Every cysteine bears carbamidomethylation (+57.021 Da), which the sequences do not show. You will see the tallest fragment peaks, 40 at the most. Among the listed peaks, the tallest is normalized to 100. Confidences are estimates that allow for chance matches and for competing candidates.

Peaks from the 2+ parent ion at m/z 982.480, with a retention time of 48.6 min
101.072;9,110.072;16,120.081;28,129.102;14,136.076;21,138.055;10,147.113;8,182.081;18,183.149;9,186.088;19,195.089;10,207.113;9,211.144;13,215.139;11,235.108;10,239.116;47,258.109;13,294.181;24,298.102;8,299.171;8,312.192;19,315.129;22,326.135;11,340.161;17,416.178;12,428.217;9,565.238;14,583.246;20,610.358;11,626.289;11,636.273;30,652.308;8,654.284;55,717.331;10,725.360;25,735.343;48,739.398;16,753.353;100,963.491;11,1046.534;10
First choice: THTQDAVPLTLGQEFSGY (90%)
Chemical formula: C87H130N22O30 | Explained intensity: 89% | Backbone bonds with an ion: 8 of 17 | Protein: Fumarate hydratase, mitochondrial (FH, P07954) | Species: Homo sapiens
Peak identities:
101.072 imm(Q)
110.072 imm(H)
120.081 imm(F)
136.076 imm(Y)
182.081 y1
183.149 internal PL-CO
186.088 internal GQ
207.113 internal FS-CO
211.144 internal PL
215.139 internal LT
235.108 internal FS
239.116 b2
258.109 internal QE
294.181 internal PLT-H2O
299.171 internal LGQ
312.192 internal PLT
315.129 internal QDA
326.135 y3
340.161 b3
416.178 internal TQDA
428.217 internal LGQE
565.238 b5-H2O
583.246 b5
610.358 internal PLTLGQ
626.289 a6
636.273 b6-H2O
654.284 b6
725.360 a7
735.343 b7-H2O
753.353 b7
963.491 b9
1046.534 b10-H2O

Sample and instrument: Sample from Homo sapiens. Sample details: material: ejaculated spermatozoa. Ion dissociation was performed by HCD.